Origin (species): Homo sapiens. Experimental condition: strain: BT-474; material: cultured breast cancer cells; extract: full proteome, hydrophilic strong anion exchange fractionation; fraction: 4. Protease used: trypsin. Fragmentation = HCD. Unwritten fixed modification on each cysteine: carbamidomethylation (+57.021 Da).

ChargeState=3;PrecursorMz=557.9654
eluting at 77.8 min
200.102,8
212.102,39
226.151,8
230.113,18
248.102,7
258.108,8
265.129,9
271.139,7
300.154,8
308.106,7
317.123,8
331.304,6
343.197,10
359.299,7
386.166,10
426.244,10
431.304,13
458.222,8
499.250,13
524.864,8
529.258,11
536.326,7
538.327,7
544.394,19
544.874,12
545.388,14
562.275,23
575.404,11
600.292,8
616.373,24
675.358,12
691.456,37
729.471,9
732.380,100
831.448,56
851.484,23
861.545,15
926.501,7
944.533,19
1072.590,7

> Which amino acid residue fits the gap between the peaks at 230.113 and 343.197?
The spacing comes out at 113.084. That corresponds to leucine or isoleucine (L/I), residue mass 113.084.

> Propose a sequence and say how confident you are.
(carb)-SVLDAAQIVGLNCLR [0.99]

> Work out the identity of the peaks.
562.275 (y4) | 675.358 (y5) | 732.380 (y6) | 831.448 (y7) | 944.533 (y8) | 1072.590 (y9) | 230.113 (b2) | 343.197 (b3) | 458.222 (b4) | 529.258 (b5) | 600.292 (b6) | 212.102 (b2-H2O) | 200.102 (internal-AQ) | 258.108 (internal-DAA) | 271.139 (internal-AAQ) | 300.154 (internal-LDA) | 386.166 (internal-DAAQ)

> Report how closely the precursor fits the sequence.
Against the calculated m/z of 557.9664, the error is -1.8 ppm.